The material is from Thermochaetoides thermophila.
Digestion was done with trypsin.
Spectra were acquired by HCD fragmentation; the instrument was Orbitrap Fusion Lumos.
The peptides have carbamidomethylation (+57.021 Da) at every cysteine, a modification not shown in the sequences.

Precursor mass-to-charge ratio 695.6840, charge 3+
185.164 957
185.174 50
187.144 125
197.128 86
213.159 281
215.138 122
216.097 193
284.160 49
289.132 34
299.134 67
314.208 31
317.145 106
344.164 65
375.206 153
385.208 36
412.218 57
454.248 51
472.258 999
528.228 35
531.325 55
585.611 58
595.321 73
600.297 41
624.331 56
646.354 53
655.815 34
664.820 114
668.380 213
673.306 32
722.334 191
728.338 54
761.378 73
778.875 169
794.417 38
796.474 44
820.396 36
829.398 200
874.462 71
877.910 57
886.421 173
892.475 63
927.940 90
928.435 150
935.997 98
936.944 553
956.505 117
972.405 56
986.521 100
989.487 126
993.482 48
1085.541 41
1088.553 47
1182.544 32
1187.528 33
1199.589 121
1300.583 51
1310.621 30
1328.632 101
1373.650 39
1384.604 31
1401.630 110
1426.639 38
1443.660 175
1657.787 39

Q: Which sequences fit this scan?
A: VITNTLDENECKPVPPMK
Probability correct: 0.99
Not ruled out: none

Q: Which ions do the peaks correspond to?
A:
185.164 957 a2
185.174 50 ?
187.144 125 int IT-CO
197.128 86 int PV
213.159 281 b2
215.138 122 int IT
216.097 193 int TN
284.160 49 ?
289.132 34 int CK
299.134 67 int TNT-H2O
314.208 31 b3
317.145 106 int TNT
344.164 65 ?
375.206 153 y3
385.208 36 ?
412.218 57 ?
454.248 51 y4-H2O
472.258 999 y4
528.228 35 ?
531.325 55 ?
585.611 58 ?
595.321 73 ?
600.297 41 y10^2+
624.331 56 ?
646.354 53 ?
655.815 34 y11-H2O^2+
664.820 114 y11^2+
668.380 213 y6
673.306 32 ?
722.334 191 y12^2+
728.338 54 ?
761.378 73 ?
778.875 169 y13^2+
794.417 38 ?
796.474 44 y7
820.396 36 y14-H2O^2+
829.398 200 y14^2+
874.462 71 ?
877.910 57 y15-NH3^2+
886.421 173 y15^2+
892.475 63 ?
927.940 90 y16-H2O^2+
928.435 150 y16-NH3^2+
935.997 98 ?
936.944 553 y16^2+
956.505 117 y8
972.405 56 ?
986.521 100 ?
989.487 126 ?
993.482 48 y17^2+
1085.541 41 y9
1088.553 47 ?
1182.544 32 ?
1187.528 33 ?
1199.589 121 y10
1300.583 51 ?
1310.621 30 y11-H2O
1328.632 101 y11
1373.650 39 ?
1384.604 31 ?
1401.630 110 ?
1426.639 38 y12-NH3
1443.660 175 y12
1657.787 39 y14